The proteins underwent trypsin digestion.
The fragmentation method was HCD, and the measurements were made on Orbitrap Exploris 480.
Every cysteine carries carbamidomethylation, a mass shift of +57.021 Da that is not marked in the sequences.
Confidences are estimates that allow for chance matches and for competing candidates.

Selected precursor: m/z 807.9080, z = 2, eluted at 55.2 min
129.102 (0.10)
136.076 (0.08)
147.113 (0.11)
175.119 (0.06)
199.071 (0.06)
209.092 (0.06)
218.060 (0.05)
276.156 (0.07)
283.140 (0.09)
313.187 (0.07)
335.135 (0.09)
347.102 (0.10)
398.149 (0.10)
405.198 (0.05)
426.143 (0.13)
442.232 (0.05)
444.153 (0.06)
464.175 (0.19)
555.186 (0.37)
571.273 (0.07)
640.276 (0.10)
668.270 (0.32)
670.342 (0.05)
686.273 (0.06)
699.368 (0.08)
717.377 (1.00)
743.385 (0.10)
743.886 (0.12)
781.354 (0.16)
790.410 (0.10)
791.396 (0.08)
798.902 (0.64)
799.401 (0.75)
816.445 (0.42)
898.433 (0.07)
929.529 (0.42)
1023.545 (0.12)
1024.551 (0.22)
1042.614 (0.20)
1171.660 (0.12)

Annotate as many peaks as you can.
{"y1-H2O": 129.102, "y1": 147.113, "b2-H2O": 209.092, "int GC": 218.060, "y2": 276.156, "int PSK": 313.187, "int GCE": 347.102, "y3": 405.198, "b4-H2O": 426.143, "int PSKE": 442.232, "b4": 444.153, "b5-H2O": 555.186, "int PSKEE": 571.273, "b6-H2O": 668.270, "y6-H2O": 699.368, "y6": 717.377, "y13(2+)": 743.385, "y13(2+) iso1": 743.886, "b7-H2O": 781.354, "prec-H2O(2+)": 798.902, "prec-H2O(2+) iso1": 799.401, "y7": 816.445, "b8": 898.433, "y8": 929.529, "y9": 1042.614, "y10": 1171.660}

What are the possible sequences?
- EPGCEIIVPSKEEK	firm

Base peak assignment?
The peak at m/z 717.377 is assigned to y6, which represents the last 6 residues (PSKEEK), charge 1+.

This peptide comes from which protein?
Capsule biosynthesis protein (DWW10_20965, A0A412XV36, Bacteroides intestinalis), residues 777 to 790 (other genes whose proteins hold it: 3).